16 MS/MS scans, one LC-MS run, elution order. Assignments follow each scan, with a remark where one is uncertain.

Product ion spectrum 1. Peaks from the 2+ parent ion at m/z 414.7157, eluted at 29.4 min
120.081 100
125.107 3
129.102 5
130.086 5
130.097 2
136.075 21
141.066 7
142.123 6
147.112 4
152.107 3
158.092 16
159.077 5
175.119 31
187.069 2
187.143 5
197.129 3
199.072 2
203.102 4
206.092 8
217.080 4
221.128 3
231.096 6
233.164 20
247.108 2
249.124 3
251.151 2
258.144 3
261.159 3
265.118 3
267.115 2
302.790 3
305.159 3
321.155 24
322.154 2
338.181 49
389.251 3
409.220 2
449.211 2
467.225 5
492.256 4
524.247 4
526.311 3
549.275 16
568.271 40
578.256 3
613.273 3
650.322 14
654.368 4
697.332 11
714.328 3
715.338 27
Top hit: LFYGSGGK
Confidence: 95%
Theoretical neutral mass: 827.4178 Da | Species: Candida albicans
Matched peaks: 120.081: immonium F, 568.271: b5, 715.338: y7, 136.075: immonium Y, 233.164: a2, 697.332: y7-H2O, 129.102: y1-H2O, 130.086: y1-NH3, 147.112: y1, 261.159: b2

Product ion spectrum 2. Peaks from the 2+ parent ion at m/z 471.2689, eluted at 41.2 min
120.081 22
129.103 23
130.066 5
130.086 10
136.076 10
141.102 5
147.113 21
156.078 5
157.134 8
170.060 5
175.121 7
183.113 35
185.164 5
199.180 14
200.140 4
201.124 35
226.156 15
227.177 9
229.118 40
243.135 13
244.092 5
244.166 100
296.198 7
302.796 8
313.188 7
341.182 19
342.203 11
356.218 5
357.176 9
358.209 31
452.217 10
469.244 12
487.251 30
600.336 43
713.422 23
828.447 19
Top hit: LDIIENPK
Confidence: 99%
Theoretical neutral mass: 940.5229 Da
Matched peaks: 244.166: y2, 600.336: y5, 229.118: b2, 201.124: a2, 358.209: y3, 487.251: y4, 713.422: y6, 129.103: y1-H2O, 147.113: y1, 828.447: y7, 341.182: y3-NH3, 226.156: y2-H2O, 199.180: int II-CO, 243.135: int IE, 469.244: y4-H2O, 342.203: b3, 130.086: y1-NH3, 227.177: int II, 357.176: int IEN, 356.218: int IIE, 244.092: int EN

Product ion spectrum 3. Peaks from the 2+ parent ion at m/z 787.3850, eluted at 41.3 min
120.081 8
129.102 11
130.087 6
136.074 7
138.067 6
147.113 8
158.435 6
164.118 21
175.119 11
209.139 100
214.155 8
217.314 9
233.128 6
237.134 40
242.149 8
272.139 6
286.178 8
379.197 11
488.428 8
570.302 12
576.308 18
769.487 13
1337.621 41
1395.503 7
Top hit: HVPYESGLDSVGSAR
Confidence: 60%
Alternatives: something else [40%]
Matched peaks: 209.139: a2, 1337.621: y13, 237.134: b2, 576.308: y6, 175.119: y1, 136.074: immonium Y

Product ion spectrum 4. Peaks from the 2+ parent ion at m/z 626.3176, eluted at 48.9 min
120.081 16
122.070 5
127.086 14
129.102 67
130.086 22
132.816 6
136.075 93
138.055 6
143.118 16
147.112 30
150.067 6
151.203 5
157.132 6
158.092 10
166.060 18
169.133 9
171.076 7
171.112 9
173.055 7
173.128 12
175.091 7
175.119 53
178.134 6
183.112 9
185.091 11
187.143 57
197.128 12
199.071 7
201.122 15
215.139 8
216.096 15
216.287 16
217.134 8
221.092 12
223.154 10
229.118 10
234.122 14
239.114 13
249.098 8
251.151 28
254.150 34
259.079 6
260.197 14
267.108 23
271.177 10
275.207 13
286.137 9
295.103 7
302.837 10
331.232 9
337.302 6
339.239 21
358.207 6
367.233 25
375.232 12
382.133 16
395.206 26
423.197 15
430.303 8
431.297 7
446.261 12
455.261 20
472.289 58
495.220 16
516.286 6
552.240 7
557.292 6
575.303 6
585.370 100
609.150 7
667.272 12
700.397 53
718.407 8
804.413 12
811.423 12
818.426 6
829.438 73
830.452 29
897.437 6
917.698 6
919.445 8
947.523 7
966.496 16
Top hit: GDLHEDLPSIR
Confidence: 99%
Theoretical neutral mass: 1250.6255 Da | Species: Proteus mirabilis
Matched peaks: 585.370: y5, 829.438: y7, 472.289: y4, 175.119: y1, 700.397: y6, 455.261: y4-NH3, 966.496: y8, 495.220: int DLHE, 382.133: int HED, 423.197: b4, 667.272: b6, 811.423: y7-H2O, 375.232: y3, 271.177: y2-NH3, 158.092: y1-NH3, 286.137: b3, 552.240: b5, 173.055: b2, 358.207: y3-NH3

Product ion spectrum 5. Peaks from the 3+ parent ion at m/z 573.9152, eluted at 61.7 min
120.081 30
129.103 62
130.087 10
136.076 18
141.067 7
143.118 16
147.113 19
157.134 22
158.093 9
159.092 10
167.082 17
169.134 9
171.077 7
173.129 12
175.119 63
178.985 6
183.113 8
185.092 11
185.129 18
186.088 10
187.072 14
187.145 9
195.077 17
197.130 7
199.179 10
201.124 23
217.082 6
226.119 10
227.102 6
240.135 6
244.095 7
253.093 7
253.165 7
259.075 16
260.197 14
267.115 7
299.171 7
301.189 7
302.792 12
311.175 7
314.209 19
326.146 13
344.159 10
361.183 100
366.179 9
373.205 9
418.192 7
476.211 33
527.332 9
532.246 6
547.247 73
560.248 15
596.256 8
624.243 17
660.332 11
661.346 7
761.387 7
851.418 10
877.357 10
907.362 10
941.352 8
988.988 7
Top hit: EM[+15.9949]LDHMADTLADGER
Confidence: 90%
Theoretical neutral mass: 1718.7240 Da | Species: Proteus mirabilis
Matched peaks: 361.183: y3, 547.247: y5, 175.119: y1, 476.211: y4, 624.243: b5-H2O, 259.075: b2-H2O, 660.332: y6, 344.159: y3-NH3, 158.093: y1-NH3, 366.179: int LDH, 941.352: b8-H2O, 761.387: y7, 244.095: int ADG

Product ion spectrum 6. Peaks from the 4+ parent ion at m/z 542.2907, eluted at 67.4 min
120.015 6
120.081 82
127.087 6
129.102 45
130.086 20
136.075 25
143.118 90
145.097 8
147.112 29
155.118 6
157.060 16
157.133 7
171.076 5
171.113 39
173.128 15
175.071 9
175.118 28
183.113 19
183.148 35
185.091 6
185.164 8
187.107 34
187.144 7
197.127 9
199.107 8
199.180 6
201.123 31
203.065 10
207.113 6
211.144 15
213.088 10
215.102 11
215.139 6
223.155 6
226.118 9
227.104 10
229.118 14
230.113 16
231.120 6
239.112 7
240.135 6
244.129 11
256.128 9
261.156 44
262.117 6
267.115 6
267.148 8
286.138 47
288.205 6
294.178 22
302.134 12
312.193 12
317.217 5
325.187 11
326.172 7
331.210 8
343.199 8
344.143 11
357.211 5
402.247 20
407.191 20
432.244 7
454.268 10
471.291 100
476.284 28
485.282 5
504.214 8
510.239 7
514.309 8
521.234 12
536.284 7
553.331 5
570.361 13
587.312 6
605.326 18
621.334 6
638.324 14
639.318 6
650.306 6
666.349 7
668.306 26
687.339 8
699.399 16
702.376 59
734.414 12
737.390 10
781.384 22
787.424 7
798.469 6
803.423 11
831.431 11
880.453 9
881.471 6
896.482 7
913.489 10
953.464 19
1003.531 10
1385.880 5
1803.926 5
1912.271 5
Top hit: KHESGVVTDPITVTPETSLR
Confidence: 90%
Theoretical neutral mass: 2165.1328 Da | Species: Proteus mirabilis
Matched peaks: 702.376: y6, 476.284: y4, 175.118: y1, 953.464: b9, 605.326: y5, 638.324: b6, 803.423: y7, 737.390: b7, 1003.531: y9, 288.205: y2, 587.312: y5-H2O

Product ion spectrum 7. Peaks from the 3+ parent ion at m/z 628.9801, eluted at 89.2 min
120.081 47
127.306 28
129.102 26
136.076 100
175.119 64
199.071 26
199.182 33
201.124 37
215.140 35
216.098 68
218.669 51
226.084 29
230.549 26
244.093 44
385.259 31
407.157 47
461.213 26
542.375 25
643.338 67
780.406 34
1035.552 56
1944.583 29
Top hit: NEYIGC[+57.0215]IGVVHPELER
Confidence: 90%
Theoretical neutral mass: 1883.9200 Da | Species: Proteus mirabilis
Matched peaks: 136.076: immonium Y, 216.098: a2, 643.338: y5, 175.119: y1, 1035.552: y9, 407.157: b3, 244.093: b2, 780.406: y6, 226.084: b2-H2O

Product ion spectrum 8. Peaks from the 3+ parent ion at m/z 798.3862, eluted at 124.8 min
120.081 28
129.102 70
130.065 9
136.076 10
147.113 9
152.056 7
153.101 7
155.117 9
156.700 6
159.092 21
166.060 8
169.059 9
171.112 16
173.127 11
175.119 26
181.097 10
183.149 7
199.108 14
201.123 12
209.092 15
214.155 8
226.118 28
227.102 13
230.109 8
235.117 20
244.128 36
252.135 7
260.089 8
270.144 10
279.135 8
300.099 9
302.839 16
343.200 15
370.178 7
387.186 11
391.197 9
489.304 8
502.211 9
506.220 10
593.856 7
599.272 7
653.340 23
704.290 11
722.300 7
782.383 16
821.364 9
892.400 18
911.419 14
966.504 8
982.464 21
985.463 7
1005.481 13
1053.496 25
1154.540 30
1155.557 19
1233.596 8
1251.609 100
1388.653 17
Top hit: KDFDDTVAIHPTAAEEFVTMR
Confidence: 99%
Theoretical neutral mass: 2392.1369 Da | Species: Proteus mirabilis
Matched peaks: 1251.609: y11, 244.128: b2, 1154.540: y10, 120.081: immonium F, 226.118: b2-H2O, 175.119: y1, 1053.496: y9, 653.340: y5, 982.464: y8, 235.117: int HP, 892.400: b8, 1388.653: y12, 171.112: int VA, 782.383: y6, 199.108: int PT, 911.419: y7, 227.102: b2-NH3, 1005.481: b9, 201.123: int TV, 704.290: b6-H2O, 173.127: int TV-CO, 387.186: int DTVA, 181.097: int PT-H2O, 270.144: int PTA, 506.220: b4, 821.364: b7, 391.197: b3, 1233.596: y11-H2O, 252.135: int PTA-H2O, 985.463: b18-NH3^2, 722.300: b6

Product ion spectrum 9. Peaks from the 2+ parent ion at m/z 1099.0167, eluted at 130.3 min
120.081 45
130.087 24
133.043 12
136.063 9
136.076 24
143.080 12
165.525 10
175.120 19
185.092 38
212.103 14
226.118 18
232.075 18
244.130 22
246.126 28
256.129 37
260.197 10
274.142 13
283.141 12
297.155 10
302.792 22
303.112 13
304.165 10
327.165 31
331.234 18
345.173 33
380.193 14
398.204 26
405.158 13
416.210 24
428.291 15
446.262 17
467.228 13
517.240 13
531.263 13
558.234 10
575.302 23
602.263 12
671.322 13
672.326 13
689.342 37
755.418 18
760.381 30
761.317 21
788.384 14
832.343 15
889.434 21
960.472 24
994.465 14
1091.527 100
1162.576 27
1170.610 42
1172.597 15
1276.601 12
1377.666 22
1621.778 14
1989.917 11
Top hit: TTAAAC[+57.0215]LMTNAPSFANEDALK
Confidence: 99%
Theoretical neutral mass: 2196.0191 Da | Species: Proteus mirabilis
Matched peaks: 1091.527: y10, 120.081: immonium F, 185.092: b2-H2O, 689.342: b7, 256.129: b3-H2O, 345.173: b4, 327.165: b4-H2O, 760.381: y7, 1162.576: y11, 398.204: b5-H2O, 416.210: b5, 130.087: y1-NH3, 575.302: y5, 1377.666: y13, 244.130: int TAA, 889.434: y8-H2O, 226.118: int TAA-H2O, 232.075: int AC[+57.0215], 331.234: y3, 446.262: y4, 1621.778: y15, 994.465: y9, 274.142: b3, 672.326: y6-NH3, 671.322: b7-H2O, 517.240: int PSFAN, 303.112: int AAC[+57.0215], 143.080: int AA, 1276.601: y12, 283.141: int NAP, 133.043: immonium C(cam), 558.234: b6-H2O, 260.197: y2

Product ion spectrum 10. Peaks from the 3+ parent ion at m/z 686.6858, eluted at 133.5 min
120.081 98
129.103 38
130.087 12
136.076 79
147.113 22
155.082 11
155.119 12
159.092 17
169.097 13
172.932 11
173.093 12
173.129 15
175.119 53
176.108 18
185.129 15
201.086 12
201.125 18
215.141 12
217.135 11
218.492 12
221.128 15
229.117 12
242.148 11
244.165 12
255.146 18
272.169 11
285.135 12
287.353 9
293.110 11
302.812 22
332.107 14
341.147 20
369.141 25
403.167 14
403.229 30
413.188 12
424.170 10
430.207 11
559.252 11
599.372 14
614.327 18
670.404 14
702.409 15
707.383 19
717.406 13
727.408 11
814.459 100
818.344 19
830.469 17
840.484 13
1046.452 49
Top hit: RLSDEC[+57.0215]GLDVVPFGQIPR
Confidence: 90%
Theoretical neutral mass: 2057.0364 Da | Species: Proteus mirabilis
Matched peaks: 814.459: y7, 120.081: immonium F, 175.119: y1, 1046.452: b9, 818.344: b7, 255.146: y2-NH3, 332.107: int SDE, 717.406: y6, 272.169: y2, 430.207: int PFGQ

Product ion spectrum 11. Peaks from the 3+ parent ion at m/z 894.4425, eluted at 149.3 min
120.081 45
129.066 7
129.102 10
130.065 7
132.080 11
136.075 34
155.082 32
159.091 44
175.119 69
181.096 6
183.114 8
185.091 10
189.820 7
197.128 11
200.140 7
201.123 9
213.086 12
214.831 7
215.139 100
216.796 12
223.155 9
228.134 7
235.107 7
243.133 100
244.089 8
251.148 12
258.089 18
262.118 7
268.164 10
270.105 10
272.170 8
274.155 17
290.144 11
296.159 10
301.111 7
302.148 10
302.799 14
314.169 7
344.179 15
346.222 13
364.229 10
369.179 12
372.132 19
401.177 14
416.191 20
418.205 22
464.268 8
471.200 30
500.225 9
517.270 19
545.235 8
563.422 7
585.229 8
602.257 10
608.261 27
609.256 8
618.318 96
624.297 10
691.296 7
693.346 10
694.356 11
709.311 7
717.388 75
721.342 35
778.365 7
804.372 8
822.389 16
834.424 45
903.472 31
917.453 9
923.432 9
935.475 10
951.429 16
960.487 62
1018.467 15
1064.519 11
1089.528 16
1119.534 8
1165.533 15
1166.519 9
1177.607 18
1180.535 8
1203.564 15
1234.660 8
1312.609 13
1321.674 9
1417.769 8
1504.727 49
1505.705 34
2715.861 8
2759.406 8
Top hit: LETPC[+57.0215]NVHLLPGFNEGWVTVQDR
Confidence: 99%
Theoretical neutral mass: 2680.3068 Da | Species: Proteus mirabilis
Matched peaks: 215.139: a2, 243.133: b2, 618.318: y5, 717.388: y6, 175.119: y1, 960.487: y8, 1504.727: y13, 120.081: immonium F, 159.091: immonium W, 721.342: int PC[+57.0215]NVHL, 155.082: int PG, 903.472: y7, 471.200: int PC[+57.0215]NV, 608.261: int PC[+57.0215]NVH, 418.205: y3, 416.191: int PGFN, 517.270: y4, 372.132: int PC[+57.0215]N, 1177.607: b10, 258.089: int PC[+57.0215], 1089.528: y9, 951.429: b8, 344.179: b3, 1203.564: y10, 401.177: y3-NH3, 251.148: int HL, 290.144: y2, 1064.519: b9, 602.257: int PGFNEG, 268.164: int LPG, 302.148: int PGF, 201.123: int VT, 223.155: int HL-CO, 923.432: a8, 545.235: int PGFNE, 183.114: int VT-H2O, 228.134: int VQ, 200.140: int VQ-CO, 262.118: int FN, 301.111: int NEG

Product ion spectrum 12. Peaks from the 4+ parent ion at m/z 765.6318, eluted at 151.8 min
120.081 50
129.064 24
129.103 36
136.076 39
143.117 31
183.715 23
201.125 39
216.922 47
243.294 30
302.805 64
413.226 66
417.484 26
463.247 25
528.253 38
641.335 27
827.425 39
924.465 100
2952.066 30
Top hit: LSENTC[+57.0215]QLHGDILQQLGDIPWIDHTR
Confidence: 60%
Alternatives: something else [40%]
Matched peaks: 924.465: y7, 413.226: y3, 827.425: y6, 201.125: b2, 528.253: y4, 641.335: y5

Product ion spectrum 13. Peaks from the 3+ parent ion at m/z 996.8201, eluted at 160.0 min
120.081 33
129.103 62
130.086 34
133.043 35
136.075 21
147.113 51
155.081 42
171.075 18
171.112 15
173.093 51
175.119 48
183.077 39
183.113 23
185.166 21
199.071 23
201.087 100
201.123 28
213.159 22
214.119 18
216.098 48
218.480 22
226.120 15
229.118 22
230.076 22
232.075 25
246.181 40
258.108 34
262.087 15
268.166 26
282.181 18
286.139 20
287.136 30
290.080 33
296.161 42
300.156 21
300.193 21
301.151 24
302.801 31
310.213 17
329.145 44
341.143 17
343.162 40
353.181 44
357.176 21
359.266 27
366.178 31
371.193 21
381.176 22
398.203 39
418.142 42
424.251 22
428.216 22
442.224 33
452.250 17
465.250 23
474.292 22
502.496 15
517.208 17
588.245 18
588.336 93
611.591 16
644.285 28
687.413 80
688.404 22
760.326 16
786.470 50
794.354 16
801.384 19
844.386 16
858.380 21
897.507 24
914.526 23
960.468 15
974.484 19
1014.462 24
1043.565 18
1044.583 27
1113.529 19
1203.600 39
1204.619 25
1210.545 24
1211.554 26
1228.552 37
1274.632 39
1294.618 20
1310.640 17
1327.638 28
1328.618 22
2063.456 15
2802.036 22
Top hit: EALGVDFMHLDVTSQAAC[+57.0215]EQVVNDIVK
Confidence: 99%
Theoretical neutral mass: 2987.4369 Da | Species: Proteus mirabilis
Matched peaks: 201.087: b2, 588.336: y5, 687.413: y6, 129.103: y1-H2O, 147.113: y1, 173.093: a2, 786.470: y7, 353.181: b4-H2O, 329.145: int VND, 296.161: b3-H2O, 343.162: int NDI, 246.181: y2, 1274.632: y11, 1203.600: y10, 183.077: b2-H2O, 1228.552: b11, 133.043: immonium C(cam), 130.086: y1-NH3, 120.081: immonium F, 366.178: int HLD, 287.136: int SQA, 1327.638: b12, 359.266: y3, 1211.554: b11-H2O iso1, 1210.545: b11-H2O, 897.507: y8-NH3, 914.526: y8, 474.292: y4, 428.216: int VVND, 371.193: b4, 357.176: int EQV, 1113.529: b10, 1043.565: y9, 517.208: int C[+57.0215]EQV, 452.250: b5-H2O

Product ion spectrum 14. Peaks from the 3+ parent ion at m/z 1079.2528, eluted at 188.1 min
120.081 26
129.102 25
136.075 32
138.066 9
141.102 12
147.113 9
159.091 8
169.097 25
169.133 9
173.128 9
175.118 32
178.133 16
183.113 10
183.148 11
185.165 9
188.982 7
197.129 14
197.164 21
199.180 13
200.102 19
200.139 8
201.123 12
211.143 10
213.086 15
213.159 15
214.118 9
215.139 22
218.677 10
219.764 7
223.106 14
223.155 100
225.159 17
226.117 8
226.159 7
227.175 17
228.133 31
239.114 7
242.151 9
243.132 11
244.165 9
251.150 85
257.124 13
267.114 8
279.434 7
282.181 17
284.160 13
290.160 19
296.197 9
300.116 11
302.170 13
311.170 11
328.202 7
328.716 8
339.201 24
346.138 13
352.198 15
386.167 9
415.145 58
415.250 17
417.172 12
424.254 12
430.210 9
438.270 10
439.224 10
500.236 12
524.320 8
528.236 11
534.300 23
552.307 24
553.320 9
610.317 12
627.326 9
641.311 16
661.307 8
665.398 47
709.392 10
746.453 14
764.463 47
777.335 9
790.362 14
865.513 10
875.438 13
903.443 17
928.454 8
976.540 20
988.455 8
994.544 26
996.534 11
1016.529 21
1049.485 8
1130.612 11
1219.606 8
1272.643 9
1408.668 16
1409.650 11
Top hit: HITSLLVTEPDSDILLGVLHMHDLLQAGVV
Confidence: 90%
Theoretical neutral mass: 3234.7322 Da | Species: Proteus mirabilis
Matched peaks: 223.155: a2, 251.150: b2, 415.145: int PDSD, 764.463: b7, 665.398: b6, 228.133: int AGV, 994.544: b9, 552.307: b5, 534.300: b5-H2O, 976.540: b9-H2O, 415.250: int ITSL, 1408.668: b13, 641.311: int PDSDIL, 352.198: b3, 746.453: b7-H2O, 284.160: int ITS-H2O, 257.124: int QAG, 302.170: int ITS, 610.317: y11^2, 424.254: b8-H2O^2, 300.116: int PDS, 439.224: b4, 865.513: b8, 1219.606: y11, 524.320: a5

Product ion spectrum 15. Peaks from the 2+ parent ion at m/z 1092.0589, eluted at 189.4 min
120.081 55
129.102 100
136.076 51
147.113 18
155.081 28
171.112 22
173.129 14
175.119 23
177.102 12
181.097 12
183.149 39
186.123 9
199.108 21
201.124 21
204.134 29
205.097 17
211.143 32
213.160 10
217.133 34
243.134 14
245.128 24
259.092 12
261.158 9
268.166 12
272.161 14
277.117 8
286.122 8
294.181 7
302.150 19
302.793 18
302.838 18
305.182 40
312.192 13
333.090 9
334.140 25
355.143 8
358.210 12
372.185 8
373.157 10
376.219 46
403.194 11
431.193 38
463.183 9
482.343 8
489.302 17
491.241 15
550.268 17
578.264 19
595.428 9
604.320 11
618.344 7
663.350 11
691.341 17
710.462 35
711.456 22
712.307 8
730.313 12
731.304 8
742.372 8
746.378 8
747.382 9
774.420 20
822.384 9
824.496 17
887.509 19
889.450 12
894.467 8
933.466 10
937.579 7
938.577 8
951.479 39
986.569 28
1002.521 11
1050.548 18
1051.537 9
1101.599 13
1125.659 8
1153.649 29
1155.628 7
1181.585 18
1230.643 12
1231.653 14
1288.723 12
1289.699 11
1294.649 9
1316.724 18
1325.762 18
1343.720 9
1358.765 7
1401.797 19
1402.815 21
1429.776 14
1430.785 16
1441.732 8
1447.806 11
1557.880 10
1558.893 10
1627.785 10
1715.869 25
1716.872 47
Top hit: LPTPFGEFLMVGFEEIATGK
Confidence: 99%
Theoretical neutral mass: 2182.1020 Da | Species: Proteus mirabilis
Matched peaks: 129.102: y1-H2O, 120.081: immonium F, 376.219: y4, 305.182: y3, 951.479: y9, 183.149: a2, 431.193: int PFGE, 211.143: b2, 204.134: y2, 334.140: int FGE, 302.150: int PFG, 578.264: int PFGEF, 1050.548: y10, 147.113: y1, 1181.585: y11, 691.341: int PFGEFL, 489.302: y5, 312.192: b3, 358.210: y4-H2O, 889.450: b8, 1002.521: b9, 403.194: int TPFG, 933.466: y9-H2O, 1627.785: y15, 463.183: int GFEE, 186.123: y2-H2O, 747.382: y7, 742.372: b7, 1441.732: y13, 894.467: y8, 618.344: y6, 294.181: b3-H2O

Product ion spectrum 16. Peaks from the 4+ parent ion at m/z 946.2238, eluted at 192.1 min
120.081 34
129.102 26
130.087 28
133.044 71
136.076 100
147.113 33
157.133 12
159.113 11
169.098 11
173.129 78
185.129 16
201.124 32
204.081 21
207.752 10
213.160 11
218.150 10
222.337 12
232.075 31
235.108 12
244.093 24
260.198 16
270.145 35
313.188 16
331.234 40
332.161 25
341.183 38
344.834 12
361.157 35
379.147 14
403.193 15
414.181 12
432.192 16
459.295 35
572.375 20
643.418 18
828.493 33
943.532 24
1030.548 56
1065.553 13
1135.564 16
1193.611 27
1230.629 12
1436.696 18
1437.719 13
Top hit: SLC[+57.0215]AFGGLDAVTHALEAYVSVLANEYSDGQALQALK
Confidence: 90%
Theoretical neutral mass: 3780.8669 Da | Species: Proteus mirabilis
Matched peaks: 136.076: immonium Y, 173.129: a2, 133.044: immonium C(cam), 1030.548: y10, 331.234: y3, 361.157: b3, 459.295: y4, 120.081: immonium F, 147.113: y1, 828.493: y8, 201.124: b2, 232.075: int C[+57.0215]A, 130.087: y1-NH3, 1193.611: y11, 129.102: y1-H2O, 943.532: y9, 244.093: int NE, 204.081: int C[+57.0215]A-CO, 572.375: y5, 1436.696: y13, 643.418: y6, 260.198: y2, 185.129: int AL, 313.188: int QAL, 432.192: b4, 379.147: int C[+57.0215]AF, 235.108: int AY, 414.181: b4-H2O, 1230.629: b24^2, 157.133: int AL-CO, 213.160: int VL

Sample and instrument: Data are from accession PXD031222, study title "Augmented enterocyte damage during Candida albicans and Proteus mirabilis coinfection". Species in the dataset: Candida albicans and Proteus mirabilis HI4320. Recorded for this sample: strain: HI4320; medium: KBM cell culture medium; treatment: none (unconditioned medium); time: 5 h. Cleaved with trypsin. The data come from Q Exactive HF.